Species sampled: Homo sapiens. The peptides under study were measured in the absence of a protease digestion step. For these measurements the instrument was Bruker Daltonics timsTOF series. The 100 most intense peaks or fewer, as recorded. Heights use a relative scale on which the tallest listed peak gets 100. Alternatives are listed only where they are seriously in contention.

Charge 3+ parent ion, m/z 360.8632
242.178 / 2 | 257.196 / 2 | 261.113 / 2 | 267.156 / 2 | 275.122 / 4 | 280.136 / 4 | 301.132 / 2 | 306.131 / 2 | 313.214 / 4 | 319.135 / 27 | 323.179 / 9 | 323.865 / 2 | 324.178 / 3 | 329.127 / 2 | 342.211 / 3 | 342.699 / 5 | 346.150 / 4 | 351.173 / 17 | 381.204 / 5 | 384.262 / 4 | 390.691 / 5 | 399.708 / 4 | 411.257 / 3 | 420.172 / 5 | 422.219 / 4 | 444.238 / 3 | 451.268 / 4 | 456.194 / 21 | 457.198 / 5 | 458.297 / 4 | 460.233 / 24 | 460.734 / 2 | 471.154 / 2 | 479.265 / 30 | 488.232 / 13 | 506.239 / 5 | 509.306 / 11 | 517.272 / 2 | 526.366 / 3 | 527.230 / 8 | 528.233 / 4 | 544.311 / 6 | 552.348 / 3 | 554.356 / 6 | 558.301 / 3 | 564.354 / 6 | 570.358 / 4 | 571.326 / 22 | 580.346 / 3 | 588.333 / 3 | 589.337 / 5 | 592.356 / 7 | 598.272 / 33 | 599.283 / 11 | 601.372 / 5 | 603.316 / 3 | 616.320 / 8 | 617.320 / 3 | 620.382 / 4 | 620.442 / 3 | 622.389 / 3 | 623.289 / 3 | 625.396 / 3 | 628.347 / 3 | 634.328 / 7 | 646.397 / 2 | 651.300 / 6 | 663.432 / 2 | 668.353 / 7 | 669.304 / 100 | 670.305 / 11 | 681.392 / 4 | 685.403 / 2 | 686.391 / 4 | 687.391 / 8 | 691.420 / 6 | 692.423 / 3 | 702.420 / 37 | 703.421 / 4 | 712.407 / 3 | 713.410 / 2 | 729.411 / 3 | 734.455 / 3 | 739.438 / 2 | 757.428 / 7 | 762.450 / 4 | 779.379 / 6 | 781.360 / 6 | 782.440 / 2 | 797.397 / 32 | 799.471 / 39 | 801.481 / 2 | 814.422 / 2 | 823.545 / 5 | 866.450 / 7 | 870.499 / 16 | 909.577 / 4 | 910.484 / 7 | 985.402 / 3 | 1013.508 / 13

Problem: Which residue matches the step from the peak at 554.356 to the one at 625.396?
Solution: The match is alanine (A): gap 71.040, residue mass 71.037.

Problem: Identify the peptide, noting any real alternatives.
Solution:
* AVLKAAAHHY (90%)

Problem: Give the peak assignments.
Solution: 319.135 y2+ | 456.194 y3+ | 527.230 y4+ | 598.272 y5+ | 669.304 y6+ | 797.397 y7+ | 910.484 y8+ | 554.356 b6+ | 625.396 b7+ | 762.450 b8+ | 390.691 y7-NH3++ | 526.366 a6+ | 734.455 a8+ | 280.136 internal-AAH | 342.211 internal-KAAA | 351.173 internal-AAAH | 384.262 internal-LKAA | 457.198 y3+ 13C | 528.233 y4+ 13C | 599.283 y5+ 13C | 670.305 y6+ 13C

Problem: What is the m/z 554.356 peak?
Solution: Identity of m/z 554.356: b6+ - the first 6 residues (AVLKAA), charge 1+.